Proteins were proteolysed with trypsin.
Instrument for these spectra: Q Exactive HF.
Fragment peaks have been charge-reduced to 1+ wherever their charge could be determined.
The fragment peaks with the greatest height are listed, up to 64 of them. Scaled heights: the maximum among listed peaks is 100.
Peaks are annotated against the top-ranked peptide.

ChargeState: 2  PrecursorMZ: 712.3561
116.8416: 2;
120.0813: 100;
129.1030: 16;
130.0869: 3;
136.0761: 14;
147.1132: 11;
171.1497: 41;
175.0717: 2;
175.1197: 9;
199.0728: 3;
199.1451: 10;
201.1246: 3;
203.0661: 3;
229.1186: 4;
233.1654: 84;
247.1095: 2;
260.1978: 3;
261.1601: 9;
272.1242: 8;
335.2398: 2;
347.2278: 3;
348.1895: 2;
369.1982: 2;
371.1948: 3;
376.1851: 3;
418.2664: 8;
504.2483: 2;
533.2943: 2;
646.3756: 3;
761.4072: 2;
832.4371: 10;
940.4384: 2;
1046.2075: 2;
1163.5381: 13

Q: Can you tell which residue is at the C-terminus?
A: That is lysine (K).

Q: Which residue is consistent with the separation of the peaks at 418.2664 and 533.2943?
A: Delta = 115.0279; match: aspartate (D) (residue mass 115.0269).

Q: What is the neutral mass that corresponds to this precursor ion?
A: Using (m/z − 1.00728) × 2, the mass is 1422.698 Da.

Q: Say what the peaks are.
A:
| m/z | ion |
|---|---|
| 147.1132 | y1 |
| 260.1978 | y2 |
| 347.2278 | y3 |
| 418.2664 | y4 |
| 533.2943 | y5 |
| 646.3756 | y6 |
| 761.4072 | y7 |
| 832.4371 | y8 |
| 1163.5381 | y11 |
| 261.1601 | b2 |
| 376.1851 | b3 |
| 129.1030 | y1-H2O |
| 130.0869 | y1-NH3 |
| 233.1654 | a2 |
| 348.1895 | a3 |
| 175.0717 | DS-CO internal |
| 201.1246 | SI internal |
| 203.0661 | DS internal |
| 229.1186 | ID internal |
| 120.0813 | imm. F |

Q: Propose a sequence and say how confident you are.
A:
1. FIDSEADLDASIK | 90%

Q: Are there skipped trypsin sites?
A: No.